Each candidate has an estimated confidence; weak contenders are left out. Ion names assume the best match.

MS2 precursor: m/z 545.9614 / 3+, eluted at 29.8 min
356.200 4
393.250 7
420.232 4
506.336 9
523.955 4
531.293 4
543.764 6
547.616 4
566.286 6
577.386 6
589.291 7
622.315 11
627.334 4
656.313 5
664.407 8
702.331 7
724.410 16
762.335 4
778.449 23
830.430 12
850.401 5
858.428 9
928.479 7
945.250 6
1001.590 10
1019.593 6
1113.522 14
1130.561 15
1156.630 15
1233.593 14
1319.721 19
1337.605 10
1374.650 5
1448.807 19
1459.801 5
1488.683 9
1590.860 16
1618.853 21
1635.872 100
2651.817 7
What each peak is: 393.250 (y3); 506.336 (y4); 664.407 (y6); 778.449 (y7); 1019.593 (y9); 1156.630 (y10); 1319.721 (y11); 724.410 (y12^2); 858.428 (b6); 1130.561 (b9); 622.315 (b10^2); 1001.590 (y9-H2O); 1113.522 (b9-NH3); 1635.872 (p)
Best match: [+57.0215]-MKYHQINSALFVK
Match probability: 0.50
Alternatives: MK[+57.0215]YHQINSALFVK (0.20); M[+57.0215]KYHQINSALFVK (0.15)

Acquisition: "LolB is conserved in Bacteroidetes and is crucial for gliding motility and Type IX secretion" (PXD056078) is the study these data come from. The sample was taken from Flavobacterium johnsoniae. The protease used was trypsin. Acquired on timsTOF Pro.